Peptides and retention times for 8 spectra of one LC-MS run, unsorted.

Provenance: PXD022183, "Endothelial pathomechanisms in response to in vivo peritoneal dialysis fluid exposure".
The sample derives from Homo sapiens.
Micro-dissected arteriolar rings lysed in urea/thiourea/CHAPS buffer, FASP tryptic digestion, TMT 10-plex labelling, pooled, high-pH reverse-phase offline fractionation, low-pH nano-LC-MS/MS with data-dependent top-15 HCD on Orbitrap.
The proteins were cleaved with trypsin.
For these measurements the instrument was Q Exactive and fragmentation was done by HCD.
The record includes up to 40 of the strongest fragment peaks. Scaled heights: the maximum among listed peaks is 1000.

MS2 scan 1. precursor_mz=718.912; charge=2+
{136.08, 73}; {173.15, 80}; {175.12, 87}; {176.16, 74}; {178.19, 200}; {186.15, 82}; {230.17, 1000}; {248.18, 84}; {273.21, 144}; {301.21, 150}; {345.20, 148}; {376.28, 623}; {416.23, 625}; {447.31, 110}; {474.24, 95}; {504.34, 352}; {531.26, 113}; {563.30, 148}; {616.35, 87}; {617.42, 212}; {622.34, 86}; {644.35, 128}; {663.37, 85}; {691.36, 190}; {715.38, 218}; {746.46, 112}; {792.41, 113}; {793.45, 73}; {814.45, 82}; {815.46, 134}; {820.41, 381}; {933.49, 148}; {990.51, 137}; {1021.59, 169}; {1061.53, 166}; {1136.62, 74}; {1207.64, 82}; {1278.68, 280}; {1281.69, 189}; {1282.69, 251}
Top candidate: [TMT6plex]-ADFQELGAK[TMT6plex] (0.99)
Explained peaks:
m/z 230.17: tag ion
m/z 273.21: a1
m/z 301.21: b1
m/z 376.28: y1
m/z 416.23: b2
m/z 447.31: y2
m/z 504.34: y3
m/z 563.30: b3
m/z 617.42: y4
m/z 663.37: a4
m/z 691.36: b4
m/z 746.46: y5
m/z 792.41: a5
m/z 820.41: b5
m/z 933.49: b6
m/z 990.51: b7
m/z 1021.59: y7
m/z 1136.62: y8
Probably mixed in: [TMT6plex]-DEGLAVMDK[TMT6plex] (2+, m/z 718.40): b2 474.24, b3 531.26, y3 622.34, b4 644.35, b5 715.38, b6 814.45
tR = 71.4 min

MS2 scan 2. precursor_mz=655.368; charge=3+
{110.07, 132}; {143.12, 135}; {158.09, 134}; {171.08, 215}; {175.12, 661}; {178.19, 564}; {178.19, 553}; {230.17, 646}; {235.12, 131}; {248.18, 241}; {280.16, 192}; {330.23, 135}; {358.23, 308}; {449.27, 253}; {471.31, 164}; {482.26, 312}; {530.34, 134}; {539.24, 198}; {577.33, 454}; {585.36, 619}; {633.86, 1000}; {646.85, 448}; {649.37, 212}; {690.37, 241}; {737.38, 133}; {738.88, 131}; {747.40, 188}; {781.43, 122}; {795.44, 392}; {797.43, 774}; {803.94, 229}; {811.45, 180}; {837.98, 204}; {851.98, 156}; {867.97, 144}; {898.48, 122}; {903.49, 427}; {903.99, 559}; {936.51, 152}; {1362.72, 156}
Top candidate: [TMT6plex]-QLNPESIRPGGPGGLSR (0.99)
Explained peaks:
m/z 158.09: y1-NH3
m/z 175.12: y1
m/z 230.17: tag ion
m/z 330.23: a1
m/z 358.23: b1
m/z 471.31: b2
m/z 577.33: y12^2+
m/z 585.36: b3
m/z 649.37: precursor-H2O^3+
m/z 690.37: y14^2+
m/z 738.88: y15-NH3^2+
m/z 747.40: y15^2+
m/z 795.44: b14^2+
m/z 797.43: y9
m/z 803.94: y16^2+
m/z 811.45: b5
m/z 851.98: b15^2+
m/z 898.48: b6
m/z 936.51: y10-NH3
m/z 1362.72: y14-NH3
tR = 61.3 min

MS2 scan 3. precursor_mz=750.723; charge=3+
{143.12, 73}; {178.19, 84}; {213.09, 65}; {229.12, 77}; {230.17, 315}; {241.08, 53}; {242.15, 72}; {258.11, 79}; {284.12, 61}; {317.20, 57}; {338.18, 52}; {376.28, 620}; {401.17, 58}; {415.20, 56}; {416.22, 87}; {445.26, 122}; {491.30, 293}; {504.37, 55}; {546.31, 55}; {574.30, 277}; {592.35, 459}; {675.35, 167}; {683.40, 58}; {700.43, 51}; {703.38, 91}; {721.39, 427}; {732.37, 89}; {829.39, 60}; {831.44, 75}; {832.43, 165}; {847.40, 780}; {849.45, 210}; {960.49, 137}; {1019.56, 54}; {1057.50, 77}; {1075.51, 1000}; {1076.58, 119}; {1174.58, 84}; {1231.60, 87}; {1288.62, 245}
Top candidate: [TMT6plex]-SQETGDLDVGGLQETDK[TMT6plex] (0.99)
Explained peaks:
m/z 229.12: int(DL)
m/z 230.17: tag ion
m/z 242.15: int(LQ)
m/z 258.11: int(QE)
m/z 317.20: b1
m/z 376.28: y1
m/z 401.17: int(GDLD)
m/z 416.22: y5-H2O^2+
m/z 445.26: b2
m/z 491.30: y2
m/z 546.31: a3
m/z 574.30: b3
m/z 592.35: y3
m/z 675.35: b4
m/z 703.38: y4-H2O
m/z 721.39: y4
m/z 732.37: b5
m/z 829.39: b6-H2O
m/z 831.44: y5-H2O
m/z 832.43: y5-NH3
m/z 847.40: b6
m/z 849.45: y5
m/z 960.49: b7
m/z 1019.56: y7
m/z 1057.50: b8-H2O
m/z 1075.51: b8
m/z 1076.58: y8
m/z 1174.58: b9
m/z 1231.60: b10
m/z 1288.62: b11
tR = 66.4 min

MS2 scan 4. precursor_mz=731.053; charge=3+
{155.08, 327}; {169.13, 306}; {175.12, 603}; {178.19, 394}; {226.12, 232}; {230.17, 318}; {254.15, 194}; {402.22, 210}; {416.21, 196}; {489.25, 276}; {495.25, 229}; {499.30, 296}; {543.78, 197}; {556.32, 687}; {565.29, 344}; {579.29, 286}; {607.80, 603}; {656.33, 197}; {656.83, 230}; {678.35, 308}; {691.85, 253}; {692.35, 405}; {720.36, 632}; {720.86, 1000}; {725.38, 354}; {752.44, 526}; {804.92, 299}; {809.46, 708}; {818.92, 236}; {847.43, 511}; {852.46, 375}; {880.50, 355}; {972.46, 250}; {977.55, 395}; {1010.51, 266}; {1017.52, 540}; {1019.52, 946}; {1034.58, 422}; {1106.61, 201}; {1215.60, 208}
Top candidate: [TMT6plex]-SGDRGETGPAGPAGPVGPVGAR (0.99)
Explained peaks:
m/z 155.08: int(GP)
m/z 175.12: y1
m/z 226.12: int(GPA)
m/z 230.17: tag ion
m/z 254.15: int(GPV)
m/z 416.21: b6^2+
m/z 489.25: b3
m/z 495.25: b8^2+
m/z 499.30: y5
m/z 543.78: b9^2+
m/z 556.32: y6
m/z 579.29: b10^2+
m/z 607.80: b11^2+
m/z 656.33: b12^2+
m/z 656.83: b12^2+ M+1
m/z 691.85: b13^2+
m/z 692.35: b13^2+ M+1
m/z 720.36: b14^2+
m/z 720.86: b14^2+ M+1
m/z 725.38: precursor-NH3^3+
m/z 752.44: y8
m/z 809.46: y9
m/z 880.50: y10
m/z 972.46: b8-NH3
m/z 977.55: y11
m/z 1034.58: y12
tR = 44.1 min

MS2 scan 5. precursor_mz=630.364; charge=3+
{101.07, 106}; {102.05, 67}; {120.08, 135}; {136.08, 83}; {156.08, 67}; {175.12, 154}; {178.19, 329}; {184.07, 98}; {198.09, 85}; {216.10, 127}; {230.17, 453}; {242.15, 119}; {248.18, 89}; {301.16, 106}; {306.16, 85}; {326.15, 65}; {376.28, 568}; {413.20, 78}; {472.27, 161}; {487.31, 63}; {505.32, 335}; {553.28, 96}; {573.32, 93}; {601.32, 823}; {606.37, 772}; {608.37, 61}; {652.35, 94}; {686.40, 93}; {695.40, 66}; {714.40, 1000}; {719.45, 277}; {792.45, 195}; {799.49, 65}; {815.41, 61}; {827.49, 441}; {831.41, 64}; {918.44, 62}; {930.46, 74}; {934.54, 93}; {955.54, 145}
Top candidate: [TMT6plex]-NQELLQSQLTEK[TMT6plex] (0.99)
Explained peaks:
m/z 101.07: Imm-Q
m/z 102.05: Imm-E
m/z 198.09: int(QS-H2O)
m/z 216.10: int(QS)
m/z 230.17: tag ion
m/z 242.15: int(LQ)
m/z 376.28: y1
m/z 472.27: b2
m/z 487.31: y2-H2O
m/z 505.32: y2
m/z 573.32: a3
m/z 601.32: b3
m/z 606.37: y3
m/z 686.40: a4
m/z 714.40: b4
m/z 719.45: y4
m/z 799.49: a5
m/z 827.49: b5
m/z 934.54: y6
m/z 955.54: b6
tR = 71.7 min

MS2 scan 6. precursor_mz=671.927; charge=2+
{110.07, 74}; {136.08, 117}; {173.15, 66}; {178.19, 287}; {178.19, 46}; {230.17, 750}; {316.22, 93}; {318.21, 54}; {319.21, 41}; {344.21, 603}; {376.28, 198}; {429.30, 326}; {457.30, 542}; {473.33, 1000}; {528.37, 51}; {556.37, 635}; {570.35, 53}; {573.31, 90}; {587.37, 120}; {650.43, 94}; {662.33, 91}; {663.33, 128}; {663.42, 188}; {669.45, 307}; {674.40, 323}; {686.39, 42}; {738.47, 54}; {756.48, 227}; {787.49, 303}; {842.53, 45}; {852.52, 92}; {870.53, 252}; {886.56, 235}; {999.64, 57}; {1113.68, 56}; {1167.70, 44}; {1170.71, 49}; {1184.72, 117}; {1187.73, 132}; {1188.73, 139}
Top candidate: [TMT6plex]-NIVLSNPK[TMT6plex] (0.99)
Explained peaks:
m/z 230.17: tag ion
m/z 316.22: a1
m/z 344.21: b1
m/z 376.28: y1
m/z 429.30: a2
m/z 457.30: b2
m/z 473.33: y2
m/z 528.37: a3
m/z 556.37: b3
m/z 570.35: y3-NH3
m/z 587.37: y3
m/z 663.42: precursor-NH3^2+
m/z 669.45: b4
m/z 674.40: y4
m/z 738.47: b5-H2O
m/z 756.48: b5
m/z 787.49: y5
m/z 842.53: a6
m/z 852.52: b6-H2O
m/z 870.53: b6
m/z 886.56: y6
m/z 999.64: y7
tR = 66.0 min

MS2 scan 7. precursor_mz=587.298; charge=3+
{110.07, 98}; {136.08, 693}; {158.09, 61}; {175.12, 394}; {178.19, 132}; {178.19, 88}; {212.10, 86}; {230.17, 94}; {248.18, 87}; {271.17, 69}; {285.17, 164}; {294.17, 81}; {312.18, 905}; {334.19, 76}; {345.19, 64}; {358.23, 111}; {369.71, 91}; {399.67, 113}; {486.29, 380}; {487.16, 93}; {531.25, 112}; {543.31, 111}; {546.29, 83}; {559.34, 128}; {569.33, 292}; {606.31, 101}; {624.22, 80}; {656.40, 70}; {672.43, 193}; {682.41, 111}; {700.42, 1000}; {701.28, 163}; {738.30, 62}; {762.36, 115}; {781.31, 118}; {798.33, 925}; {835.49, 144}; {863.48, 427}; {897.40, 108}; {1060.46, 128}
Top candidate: [TMT6plex]-GAQTLYVPNC[Carbamidomethyl]DHR (0.99)
Explained peaks:
m/z 110.07: Imm-H
m/z 136.08: Imm-Y
m/z 158.09: y1-NH3
m/z 175.12: y1
m/z 212.10: int(PN)
m/z 230.17: tag ion
m/z 294.17: y2-H2O
m/z 312.18: y2
m/z 358.23: b2
m/z 399.67: y6^2+
m/z 486.29: b3
m/z 487.16: int(PNC[Carbamidomethyl]D)
m/z 569.33: b4-H2O
m/z 624.22: int(PNC[Carbamidomethyl]DH)
m/z 672.43: a5
m/z 682.41: b5-H2O
m/z 700.42: b5
m/z 701.28: y5
m/z 781.31: y6-NH3
m/z 798.33: y6
m/z 835.49: a6
m/z 863.48: b6
m/z 897.40: y7
m/z 1060.46: y8
tR = 48.6 min

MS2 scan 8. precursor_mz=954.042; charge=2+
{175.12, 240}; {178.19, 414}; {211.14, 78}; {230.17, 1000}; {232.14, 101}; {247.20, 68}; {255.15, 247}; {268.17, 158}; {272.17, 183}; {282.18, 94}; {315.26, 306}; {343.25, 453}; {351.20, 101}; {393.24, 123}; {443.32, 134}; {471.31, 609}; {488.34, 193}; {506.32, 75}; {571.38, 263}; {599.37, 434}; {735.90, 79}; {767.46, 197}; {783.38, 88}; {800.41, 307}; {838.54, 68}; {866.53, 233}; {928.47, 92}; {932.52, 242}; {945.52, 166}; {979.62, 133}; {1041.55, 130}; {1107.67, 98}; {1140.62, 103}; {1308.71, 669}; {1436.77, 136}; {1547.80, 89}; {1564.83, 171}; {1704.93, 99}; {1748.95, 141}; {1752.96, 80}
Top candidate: [TMT6plex]-LQQPAVLQPLASC[Carbamidomethyl]PR (0.99)
Explained peaks:
m/z 175.12: y1
m/z 211.14: int(PL)
m/z 230.17: tag ion
m/z 255.15: y2-NH3
m/z 268.17: int(PAV)
m/z 272.17: y2
m/z 282.18: int(PLA)
m/z 315.26: a1
m/z 343.25: b1
m/z 443.32: a2
m/z 471.31: b2
m/z 571.38: a3
m/z 599.37: b3
m/z 767.46: b5
m/z 783.38: y7-NH3
m/z 800.41: y7
m/z 838.54: a6
m/z 866.53: b6
m/z 928.47: y8
m/z 979.62: b7
m/z 1041.55: y9
m/z 1107.67: b8
m/z 1140.62: y10
m/z 1308.71: y12
m/z 1436.77: y13
m/z 1547.80: y14-NH3
m/z 1564.83: y14
tR = 80.1 min